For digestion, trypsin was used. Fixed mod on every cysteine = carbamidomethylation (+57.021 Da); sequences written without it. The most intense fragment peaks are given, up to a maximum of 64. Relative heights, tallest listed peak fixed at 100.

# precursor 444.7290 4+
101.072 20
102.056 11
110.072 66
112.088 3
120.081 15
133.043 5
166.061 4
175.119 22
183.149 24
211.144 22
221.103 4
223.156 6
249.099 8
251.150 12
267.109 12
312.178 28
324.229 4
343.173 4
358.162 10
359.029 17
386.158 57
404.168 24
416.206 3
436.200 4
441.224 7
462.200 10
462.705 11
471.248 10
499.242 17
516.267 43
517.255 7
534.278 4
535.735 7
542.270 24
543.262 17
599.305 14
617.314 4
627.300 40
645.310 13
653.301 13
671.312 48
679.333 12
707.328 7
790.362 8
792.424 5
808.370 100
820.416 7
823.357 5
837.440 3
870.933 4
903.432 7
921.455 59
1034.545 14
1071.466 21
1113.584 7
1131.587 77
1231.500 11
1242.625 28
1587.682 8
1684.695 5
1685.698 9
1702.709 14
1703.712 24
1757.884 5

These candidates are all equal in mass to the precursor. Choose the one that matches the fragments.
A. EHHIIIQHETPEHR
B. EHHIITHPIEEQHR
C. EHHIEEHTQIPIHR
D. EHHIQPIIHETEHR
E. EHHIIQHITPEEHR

D

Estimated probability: 99%
Peak labels: 101.072 immonium Q; 102.056 a1; 110.072 immonium H; 112.088 immonium R-NH3; 175.119 y1; 183.149 int(PI-CO); 211.144 int(PI); 223.156 int(HI-CO); 249.099 b2-H2O; 251.150 int(HI); 267.109 b2; 312.178 y2; 324.229 int(PII); 386.158 b3-H2O; 404.168 b3; 441.224 y3; 499.242 b4-H2O; 516.267 int(HHIQ); 517.255 b4; 542.270 y4; 617.314 a5; 627.300 b5-H2O; 645.310 b5; 653.301 y5-H2O; 671.312 y5; 790.362 y6-H2O; 808.370 y6; 837.440 b7-H2O; 921.455 y7; 1034.545 y8; 1113.584 y9-H2O; 1131.587 y9; 1242.625 y10-NH3